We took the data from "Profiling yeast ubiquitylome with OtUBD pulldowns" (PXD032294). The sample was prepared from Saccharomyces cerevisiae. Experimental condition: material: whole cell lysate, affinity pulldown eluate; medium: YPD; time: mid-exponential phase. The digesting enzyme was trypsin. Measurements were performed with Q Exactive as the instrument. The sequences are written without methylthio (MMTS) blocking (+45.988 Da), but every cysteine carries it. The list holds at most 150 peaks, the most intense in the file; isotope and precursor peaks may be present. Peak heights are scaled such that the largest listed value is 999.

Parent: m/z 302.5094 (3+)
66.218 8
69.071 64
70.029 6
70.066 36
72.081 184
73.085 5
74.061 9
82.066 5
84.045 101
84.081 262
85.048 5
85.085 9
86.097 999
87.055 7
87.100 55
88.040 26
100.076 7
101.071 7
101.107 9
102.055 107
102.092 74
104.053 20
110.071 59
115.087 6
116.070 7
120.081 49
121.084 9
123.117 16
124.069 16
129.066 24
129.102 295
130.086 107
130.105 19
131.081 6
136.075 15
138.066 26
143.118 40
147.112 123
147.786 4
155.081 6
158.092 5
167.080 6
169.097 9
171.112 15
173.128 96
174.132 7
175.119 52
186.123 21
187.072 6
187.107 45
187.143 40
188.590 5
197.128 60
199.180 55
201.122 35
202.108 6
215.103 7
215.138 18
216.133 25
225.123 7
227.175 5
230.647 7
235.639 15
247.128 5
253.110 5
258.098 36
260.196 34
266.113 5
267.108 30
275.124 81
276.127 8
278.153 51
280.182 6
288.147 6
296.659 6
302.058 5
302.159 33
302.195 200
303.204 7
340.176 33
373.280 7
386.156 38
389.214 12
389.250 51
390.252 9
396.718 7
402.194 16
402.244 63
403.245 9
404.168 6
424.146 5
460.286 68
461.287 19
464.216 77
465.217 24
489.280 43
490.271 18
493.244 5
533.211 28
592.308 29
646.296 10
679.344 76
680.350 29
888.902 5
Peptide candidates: {"IISKGEMK": 0.99}
PTMs: none | Formula: C39H72N10O12S | Precursor mass error: +1.3 ppm | Intensity explained: 59% | Bond coverage: 6 of 7 | Protein match: Protein LDB19 (LDB19, Q12502) | Position in protein: 475-482 | Species: Saccharomyces cerevisiae | Observed mass: 904.506 Da | Stretches of unproven order: G5-E6
Assignments:
- 74.061: y1(2+)
- 84.045: imm(E-H2O)
- 84.081: imm(K-NH3)
- 85.048: imm(E-H2O)+i
- 85.085: imm(K-NH3)+i
- 86.097: imm(L/I)
- 87.100: imm(L/I)+i
- 101.107: imm(K)
- 102.055: imm(E)
- 104.053: imm(M)
- 129.102: y1-H2O
- 130.086: y1-NH3
- 130.105: y1-H2O+i
- 147.112: y1
- 173.128: internal-IS-CO
- 174.132: internal-IS-CO+i
- 186.123: internal-KG
- 187.072: internal-GE
- 199.180: a2
- 201.122: internal-IS
- 216.133: internal-SK
- 227.175: b2
- 278.153: y2
- 288.147: y5-NH3(2+)
- 296.659: y5(2+)
- 340.176: y6(2+)
- 396.718: y7(2+)
- 402.194: internal-SKGE
- 464.216: y4
- 465.217: y4+i
- 592.308: y5
- 679.344: y6
- 680.350: y6+i
Looks chimeric with: HHEELLK [z=3] - y2 260.196, b2 275.124, y3 373.280, b3 404.168, b4 533.211, b5 646.296